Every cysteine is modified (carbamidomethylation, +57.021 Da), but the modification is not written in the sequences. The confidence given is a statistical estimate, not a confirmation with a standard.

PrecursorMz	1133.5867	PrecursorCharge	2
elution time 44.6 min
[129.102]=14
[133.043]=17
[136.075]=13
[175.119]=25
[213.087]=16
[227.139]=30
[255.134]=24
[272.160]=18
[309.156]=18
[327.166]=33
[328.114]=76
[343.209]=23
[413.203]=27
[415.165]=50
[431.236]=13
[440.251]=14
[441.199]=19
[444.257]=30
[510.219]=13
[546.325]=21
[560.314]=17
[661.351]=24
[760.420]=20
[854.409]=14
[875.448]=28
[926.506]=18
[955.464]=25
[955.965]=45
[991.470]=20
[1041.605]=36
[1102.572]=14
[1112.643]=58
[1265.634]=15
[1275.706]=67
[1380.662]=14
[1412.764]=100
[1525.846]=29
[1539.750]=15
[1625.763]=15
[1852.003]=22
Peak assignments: 175.119 y1, 343.209 y3, 444.257 y4, 1041.605 y10, 1112.643 y11, 1275.706 y12, 1412.764 y13, 1525.846 y14, 1852.003 y17, 926.506 y17++, 255.134 b2, 415.165 b3, 854.409 b7, 991.470 b8, 227.139 a2, 309.156 internal-PTQ-H2O, 327.166 internal-PTQ, 440.251 internal-PTQI, 133.043 imm C(cam), 136.075 imm Y
Likeliest peptide: [+26.0157]-DLCPTQIHYAGQTVLVTPAR 80%
Precursor neutral mass: 2265.159 Da

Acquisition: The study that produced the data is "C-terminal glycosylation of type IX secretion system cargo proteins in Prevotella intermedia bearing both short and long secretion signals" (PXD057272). The sample under study is from Prevotella intermedia ATCC 25611 = DSM 20706. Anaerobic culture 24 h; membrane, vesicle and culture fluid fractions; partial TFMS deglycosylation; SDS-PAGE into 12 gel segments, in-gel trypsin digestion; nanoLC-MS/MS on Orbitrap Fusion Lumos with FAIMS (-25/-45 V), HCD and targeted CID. Digested with trypsin. Instrument: Orbitrap Fusion Lumos.